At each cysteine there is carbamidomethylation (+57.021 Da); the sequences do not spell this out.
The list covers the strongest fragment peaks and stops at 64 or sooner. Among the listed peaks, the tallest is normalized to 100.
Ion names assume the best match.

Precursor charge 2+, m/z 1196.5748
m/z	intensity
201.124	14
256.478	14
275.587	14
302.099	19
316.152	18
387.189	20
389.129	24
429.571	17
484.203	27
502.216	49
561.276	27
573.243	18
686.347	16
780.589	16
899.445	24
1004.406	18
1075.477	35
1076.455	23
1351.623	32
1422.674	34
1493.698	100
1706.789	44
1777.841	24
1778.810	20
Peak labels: 561.28 = y4; 1075.48 = y9; 1351.62 = y11 +YI; 1422.67 = y12 +A; 1493.70 = y13 +A; 1706.79 = y15 +NV; 1777.84 = y16 +A; 201.12 = b2 +LS; 316.15 = b3 +D; 387.19 = b4 +A; 502.22 = b5 +D; 686.35 = b7 +IA; 899.45 = b9 +NV; 484.20 = b5-H2O; 302.10 = DAD internal; 389.13 = SDAD internal
Candidate: LSDADIANVAAYIADQAENNKW
Match probability: 0.99
Elemental formula: C104H158N28O37
Theoretical neutral mass: 2391.1343 Da
Error: +0.3 ppm
Cleavages seen: 11 of 21
Source protein: Cytochrome c6 (petJ, O30881)
Neutral mass: 2391.135 Da
Residues whose order the peaks leave open: L1-S2, N8-V9, Y12-I13, A14-E18, N19-W22

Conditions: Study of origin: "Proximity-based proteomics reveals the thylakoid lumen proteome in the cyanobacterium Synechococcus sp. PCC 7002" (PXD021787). The study's record names Synechococcus sp. and Picosynechococcus sp. PCC 7002. Experimental condition: strain: PCC 7002; material: cells; medium: A+ medium, 37 °C, continuous light; treatment: biotin-phenol 2.5 mM 30 min then H2O2 10 mM 1 min (APEX2 labelling); extract: streptavidin enrichment of biotinylated proteins, on-bead trypsin digest. Cleavage enzyme: trypsin. Spectra were acquired on Q Exactive HF-X. Note that fragments of known charge are reported as if singly charged.